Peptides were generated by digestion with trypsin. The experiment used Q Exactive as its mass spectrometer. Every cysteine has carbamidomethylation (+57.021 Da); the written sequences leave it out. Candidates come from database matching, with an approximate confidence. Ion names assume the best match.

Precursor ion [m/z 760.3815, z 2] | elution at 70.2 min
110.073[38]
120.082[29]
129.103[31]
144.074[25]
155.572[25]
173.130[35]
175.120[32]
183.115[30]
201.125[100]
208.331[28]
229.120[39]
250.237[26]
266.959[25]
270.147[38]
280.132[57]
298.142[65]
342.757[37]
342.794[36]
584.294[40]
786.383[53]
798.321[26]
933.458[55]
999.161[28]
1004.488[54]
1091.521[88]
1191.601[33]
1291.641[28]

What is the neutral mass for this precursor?
Taking the proton mass 1.00728 off the m/z and then multiplying by 2 gives 1518.748 Da.

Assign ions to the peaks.
110.073  immonium H
120.082  immonium F
175.120  y1
201.125  a2
229.120  b2
298.142  b3-H2O
584.294  y5
786.383  y7
933.458  y8
1004.488  y9
1091.521  y10
1291.641  y12

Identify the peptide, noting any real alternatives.
EVSISAFTTHSQGR
Confidence: 99%

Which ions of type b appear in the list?
b2.

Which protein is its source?
Tsukushi (Tsku, Q8CBR6), residues 146 to 159.

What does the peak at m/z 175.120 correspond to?
m/z 175.120 is y1: the last residue (R), charge 1+.

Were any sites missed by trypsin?
It has none.